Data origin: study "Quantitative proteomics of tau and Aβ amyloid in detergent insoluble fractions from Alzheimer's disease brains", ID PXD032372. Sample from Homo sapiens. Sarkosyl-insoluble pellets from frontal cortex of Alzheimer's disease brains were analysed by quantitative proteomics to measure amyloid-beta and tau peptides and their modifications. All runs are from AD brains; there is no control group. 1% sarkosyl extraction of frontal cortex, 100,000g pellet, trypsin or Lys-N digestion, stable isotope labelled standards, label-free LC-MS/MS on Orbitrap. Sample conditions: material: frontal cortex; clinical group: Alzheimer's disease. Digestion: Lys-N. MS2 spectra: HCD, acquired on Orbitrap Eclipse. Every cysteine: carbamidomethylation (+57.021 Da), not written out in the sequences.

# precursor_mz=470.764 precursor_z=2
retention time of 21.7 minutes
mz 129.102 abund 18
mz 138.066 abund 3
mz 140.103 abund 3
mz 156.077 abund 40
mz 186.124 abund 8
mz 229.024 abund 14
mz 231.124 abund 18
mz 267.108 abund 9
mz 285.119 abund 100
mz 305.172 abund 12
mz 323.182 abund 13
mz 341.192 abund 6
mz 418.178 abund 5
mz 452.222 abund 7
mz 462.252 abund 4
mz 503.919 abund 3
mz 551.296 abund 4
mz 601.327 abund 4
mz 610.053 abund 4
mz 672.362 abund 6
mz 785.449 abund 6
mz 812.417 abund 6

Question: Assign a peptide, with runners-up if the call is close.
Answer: KGQSSLALH - 0.99

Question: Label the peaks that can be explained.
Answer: 156.077 (y1), 812.417 (y8), 186.124 (b2), 601.327 (b6), 672.362 (b7), 785.449 (b8), 138.066 (y1-H2O), 305.172 (y6-H2O++), 462.252 (precursor-NH3++)

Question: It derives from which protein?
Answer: Ras-related protein Ral-B (RALB, P11234), residues 7 to 15.

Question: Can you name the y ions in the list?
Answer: y1 and y8.

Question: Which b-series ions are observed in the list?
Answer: b2, b6, b7 and b8.